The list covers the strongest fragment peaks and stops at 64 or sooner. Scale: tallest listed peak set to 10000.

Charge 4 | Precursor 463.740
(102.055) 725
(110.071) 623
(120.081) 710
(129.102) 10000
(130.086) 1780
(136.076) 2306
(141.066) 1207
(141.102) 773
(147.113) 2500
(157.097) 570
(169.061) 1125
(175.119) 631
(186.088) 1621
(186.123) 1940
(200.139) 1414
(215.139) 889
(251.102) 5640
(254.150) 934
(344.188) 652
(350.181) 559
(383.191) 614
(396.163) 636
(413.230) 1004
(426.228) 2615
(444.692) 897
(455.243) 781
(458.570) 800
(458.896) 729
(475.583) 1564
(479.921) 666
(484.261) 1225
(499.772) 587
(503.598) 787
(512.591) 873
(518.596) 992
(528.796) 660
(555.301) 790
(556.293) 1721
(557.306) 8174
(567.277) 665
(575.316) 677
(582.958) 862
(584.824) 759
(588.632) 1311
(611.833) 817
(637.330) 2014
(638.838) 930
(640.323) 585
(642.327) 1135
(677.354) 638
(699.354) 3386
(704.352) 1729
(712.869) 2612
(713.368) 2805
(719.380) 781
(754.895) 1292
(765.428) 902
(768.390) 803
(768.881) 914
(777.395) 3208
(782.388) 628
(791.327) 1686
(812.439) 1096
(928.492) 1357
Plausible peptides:
  ANLEASRKFMEENGKK (confidence 90%)
PTMs: none
Elemental formula: C78H130N24O26S
Calculated mass: 1850.9309 Da
Share of listed intensity explained: 46%
Bonds covered: 7 of 15
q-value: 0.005
From protein: Peptidyl-prolyl cis-trans isomerase (Amuc_1282, B2URM2)
Location: 120-135
Interpreted peaks: 129.102 y1-H2O, 557.306 y5-H2O, 777.395 y13^2, 713.368 y12^2 13C, 712.869 y12^2, 147.113 y1, 130.086 y1-NH3, 704.352 y6, 556.293 y14^3, 186.088 b2, 475.583 y12^3, 169.061 b2-NH3, 518.596 y13^3, 768.881 y13-NH3^2, 768.390 y13-H2O^2, 102.055 imm E, 120.081 imm F, 575.316 y5, 677.354 y11^2
Probably mixed in: GVCQHHDLGPLGSAAHTR [z=4] - 157.097 b2, 175.119 y1, 413.230 y3, 484.261 y4, 555.301 y5, 699.354 y7, 812.439 y8

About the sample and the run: Species sampled: Akkermansia muciniphila ATCC BAA-835. Peptides were produced with trypsin as the protease. Fragmentation by HCD; spectra measured on Orbitrap Exploris 480.